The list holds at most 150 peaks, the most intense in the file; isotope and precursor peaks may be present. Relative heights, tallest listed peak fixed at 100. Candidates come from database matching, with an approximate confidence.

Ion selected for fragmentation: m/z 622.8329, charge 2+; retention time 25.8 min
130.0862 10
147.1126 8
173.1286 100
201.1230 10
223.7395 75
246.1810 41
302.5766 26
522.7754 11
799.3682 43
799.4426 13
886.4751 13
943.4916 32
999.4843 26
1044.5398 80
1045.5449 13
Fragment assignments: y1-NH3 (130.0862), y1 (147.1126), a2 (173.1286), b2 (201.1230), y2 (246.1810), y10++ (522.7754), y7 (799.4426), y8 (886.4751), y9 (943.4916), b10 (999.4843), y10 (1044.5398), y10 M+1 (1045.5449)
ID: SITGSGQRPDVK, confident
Calculated mass: 1243.6521 Da
Error: -0.7 ppm
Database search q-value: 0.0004
Protein: PsbP C-terminal domain-containing protein (KK1_006996, A0A151U4S5)
Protein positions: 191-202

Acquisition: The sample was sourced from Cajanus cajan. Experimental condition: material: leaf. Protease used: trypsin. MS/MS acquired on Q Exactive HF.